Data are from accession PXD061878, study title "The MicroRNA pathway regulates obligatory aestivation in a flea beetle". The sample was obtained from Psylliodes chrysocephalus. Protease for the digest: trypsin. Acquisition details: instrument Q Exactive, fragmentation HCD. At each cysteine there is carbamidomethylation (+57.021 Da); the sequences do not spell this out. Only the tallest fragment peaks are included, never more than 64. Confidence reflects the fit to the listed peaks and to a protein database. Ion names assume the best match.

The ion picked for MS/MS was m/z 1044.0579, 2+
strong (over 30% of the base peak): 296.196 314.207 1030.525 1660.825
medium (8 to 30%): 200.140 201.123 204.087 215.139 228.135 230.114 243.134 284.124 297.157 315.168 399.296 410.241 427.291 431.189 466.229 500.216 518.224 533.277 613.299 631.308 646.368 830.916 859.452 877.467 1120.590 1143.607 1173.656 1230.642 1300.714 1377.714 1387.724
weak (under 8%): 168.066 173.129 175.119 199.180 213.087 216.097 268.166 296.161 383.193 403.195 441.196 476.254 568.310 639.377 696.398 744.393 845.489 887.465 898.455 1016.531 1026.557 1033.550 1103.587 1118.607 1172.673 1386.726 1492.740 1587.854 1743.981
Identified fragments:
ion	m/z
y4	476.254
y5	533.277
y10	1030.525
y11	1143.607
y12	1230.642
y13	1377.714
y14	1492.740
y16	1660.825
y16^2	830.916
y17^2	887.465
b2	201.123
b3	314.207
b4	427.291
b3-18	296.196
a2	173.129
a4	399.296
internal EL-28	215.139
internal EL	243.134
internal LGP	268.166
internal PAD	284.124
internal PADF	431.189
internal PADFS	518.224
internal PADFSI	631.308
ID: ISLLPADFSIPTGELGPTMK (0.99)
Formula: C95H155N21O29S
Calculated mass: 2086.1020 Da
Precursor mass error: -0.4 ppm
Intensity explained: 58%
Bonds covered: 10 of 19
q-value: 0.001
Protein's organism: Psylliodes chrysocephalus